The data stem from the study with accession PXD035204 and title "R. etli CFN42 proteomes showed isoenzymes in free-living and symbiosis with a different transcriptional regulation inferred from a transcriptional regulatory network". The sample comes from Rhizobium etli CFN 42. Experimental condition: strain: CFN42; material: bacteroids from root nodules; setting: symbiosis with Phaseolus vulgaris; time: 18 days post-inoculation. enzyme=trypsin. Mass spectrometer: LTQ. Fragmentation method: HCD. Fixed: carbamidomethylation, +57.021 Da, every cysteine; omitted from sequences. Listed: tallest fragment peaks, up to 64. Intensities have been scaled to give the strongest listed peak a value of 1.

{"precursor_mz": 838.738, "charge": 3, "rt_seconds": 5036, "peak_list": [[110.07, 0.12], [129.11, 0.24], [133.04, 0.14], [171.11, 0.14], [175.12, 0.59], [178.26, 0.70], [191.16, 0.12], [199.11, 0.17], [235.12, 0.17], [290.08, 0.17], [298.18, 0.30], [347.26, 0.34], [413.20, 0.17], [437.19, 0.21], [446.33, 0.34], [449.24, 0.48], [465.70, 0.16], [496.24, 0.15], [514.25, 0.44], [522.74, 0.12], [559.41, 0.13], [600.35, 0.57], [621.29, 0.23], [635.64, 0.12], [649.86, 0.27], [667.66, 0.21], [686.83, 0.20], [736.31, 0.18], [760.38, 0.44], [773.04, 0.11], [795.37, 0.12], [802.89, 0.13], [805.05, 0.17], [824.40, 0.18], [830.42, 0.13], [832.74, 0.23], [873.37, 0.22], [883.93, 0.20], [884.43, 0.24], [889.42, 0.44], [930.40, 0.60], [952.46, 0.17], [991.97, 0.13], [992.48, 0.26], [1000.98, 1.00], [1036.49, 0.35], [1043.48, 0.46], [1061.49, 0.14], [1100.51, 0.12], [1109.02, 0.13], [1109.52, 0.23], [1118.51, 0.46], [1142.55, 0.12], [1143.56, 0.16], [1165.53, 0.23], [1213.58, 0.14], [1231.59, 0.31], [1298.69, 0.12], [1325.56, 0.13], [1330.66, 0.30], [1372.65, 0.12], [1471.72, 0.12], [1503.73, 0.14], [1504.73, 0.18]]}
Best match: TPVTDPHYVGSFAVLGHDGDHHR
Reliability: very high
PTMs: none
Formula: C111H160N34O34
Backbone bonds with an ion: 15 of 22
Termini: one end was not made by the enzyme
Interpreted peaks:
* 175.12 = y1
* 449.24 = y3
* 621.29 = y5
* 736.31 = y6
* 873.37 = y7
* 437.19 = y7 2+
* 930.40 = y8
* 465.70 = y8 2+
* 1043.48 = y9
* 1142.55 = y10
* 1213.58 = y11
* 883.93 = y16 2+
* 952.46 = y17 2+
* 1000.98 = y18 2+
* 1109.02 = y20 2+
* 805.05 = y22 3+
* 199.11 = b2
* 298.18 = b3
* 514.25 = b5
* 1372.65 = b13
* 686.83 = b13 2+
* 1471.72 = b14
* 991.97 = y18-H2O 2+
* 1100.51 = y20-NH3 2+
* 496.24 = b5-H2O
* 992.48 = b9-H2O
* 171.11 = a2
* 832.74 = p-H2O 3+
* 235.12 = int. PH
* 413.20 = int. PVTD
* 110.07 = imm. H
* 884.43 = y16 2+ M+1
* 1109.52 = y20 2+ M+1
* 1143.56 = y10 M+1